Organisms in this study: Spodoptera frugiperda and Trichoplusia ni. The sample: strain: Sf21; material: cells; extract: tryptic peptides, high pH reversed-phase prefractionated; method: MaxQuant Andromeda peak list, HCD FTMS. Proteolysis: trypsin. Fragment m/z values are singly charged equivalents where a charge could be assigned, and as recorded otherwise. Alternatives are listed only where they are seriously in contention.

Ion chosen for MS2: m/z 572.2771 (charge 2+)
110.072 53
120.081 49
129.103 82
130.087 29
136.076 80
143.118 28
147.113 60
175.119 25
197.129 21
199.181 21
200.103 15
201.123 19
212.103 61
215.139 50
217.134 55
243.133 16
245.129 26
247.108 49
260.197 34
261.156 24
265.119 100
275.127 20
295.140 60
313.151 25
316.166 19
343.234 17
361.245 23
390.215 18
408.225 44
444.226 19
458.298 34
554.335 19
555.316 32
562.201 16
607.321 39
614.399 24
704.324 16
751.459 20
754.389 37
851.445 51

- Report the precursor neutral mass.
  It is 1142.540 Da, since (m/z − 1.00728) × 2 gives that value.

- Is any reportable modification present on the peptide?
  Nope.

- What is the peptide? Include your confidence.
    EYPFAQFNK | 99%

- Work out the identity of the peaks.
  120.081 [Imm-F] | 129.103 [y_1-18] | 130.087 [y_1-17] | 136.076 [Imm-Y] | 147.113 [y_1] | 261.156 [y_2] | 265.119 [a_2] | 316.166 [int. PFA] | 390.215 [y_3-18] | 408.225 [y_3] | 444.226 [int. PFAQ] | 607.321 [y_5] | 754.389 [y_6] | 851.445 [y_7]

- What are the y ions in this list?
  y1, y2, y3, y5, y6 and y7.